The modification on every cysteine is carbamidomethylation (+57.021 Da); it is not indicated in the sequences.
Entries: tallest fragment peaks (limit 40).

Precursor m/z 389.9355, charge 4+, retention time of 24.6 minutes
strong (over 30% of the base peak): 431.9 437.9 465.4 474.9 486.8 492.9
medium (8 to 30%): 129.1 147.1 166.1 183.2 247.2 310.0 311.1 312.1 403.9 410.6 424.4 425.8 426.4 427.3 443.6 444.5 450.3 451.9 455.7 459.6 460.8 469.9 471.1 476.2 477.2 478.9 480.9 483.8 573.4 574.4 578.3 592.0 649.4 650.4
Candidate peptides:
- VM[+15.9949]QSM[+15.9949]THHPLTDK (0.99)
Molecular formula: C64H105N19O22S2 | Calculated monoisotopic mass: 1555.7123 Da | Protein's organism: Bdellovibrio bacteriovorus | Observed mass: 1555.713 Da
Fragment matches:
  486.8 y12^3
  492.9 b8^2
  437.9 y11^3
  474.9 y8^2
  476.2 y4
  424.4 y7^2 or b7^2
  573.4 y5
  147.1 y1
  592.0 y10^2
  129.1 y1-H2O
  247.2 b2

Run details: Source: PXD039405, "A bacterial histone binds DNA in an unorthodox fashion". Experimental condition: organism: Bdellovibrio bacteriovorus; material: cells; extract: sucrose gradient top fraction (soluble cytosolic proteins); method: LTQ Orbitrap Velos, CID, 120 min stepped gradient. Digestion: trypsin. MS/MS fragmentation: CID. Fragments were measured at unit resolution, so match them within 0.5 m/z.